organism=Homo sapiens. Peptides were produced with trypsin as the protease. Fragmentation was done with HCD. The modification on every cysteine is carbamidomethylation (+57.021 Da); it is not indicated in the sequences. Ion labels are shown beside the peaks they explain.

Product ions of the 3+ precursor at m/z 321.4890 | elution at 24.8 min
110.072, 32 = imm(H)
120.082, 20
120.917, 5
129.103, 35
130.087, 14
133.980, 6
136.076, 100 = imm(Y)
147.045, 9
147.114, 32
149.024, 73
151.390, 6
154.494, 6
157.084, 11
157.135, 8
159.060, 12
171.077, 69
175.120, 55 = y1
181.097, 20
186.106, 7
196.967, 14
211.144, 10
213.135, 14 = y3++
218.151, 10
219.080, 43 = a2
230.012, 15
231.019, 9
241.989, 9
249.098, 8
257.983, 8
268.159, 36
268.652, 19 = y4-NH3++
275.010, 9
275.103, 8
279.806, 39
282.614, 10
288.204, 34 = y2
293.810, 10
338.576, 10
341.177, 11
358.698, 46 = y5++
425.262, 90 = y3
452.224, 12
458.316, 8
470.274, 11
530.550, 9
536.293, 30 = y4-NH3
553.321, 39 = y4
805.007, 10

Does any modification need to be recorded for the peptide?
No modification to report.

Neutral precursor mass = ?
961.445 Da, where the mass equals 3 times (m/z − 1.00728).

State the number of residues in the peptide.
A total of 7 residues.

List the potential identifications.
DMYQHLR (confidence 0.99)

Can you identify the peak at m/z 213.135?
Peak at m/z 213.135, assigned y3++: the last 3 residues (HLR), charge 2+.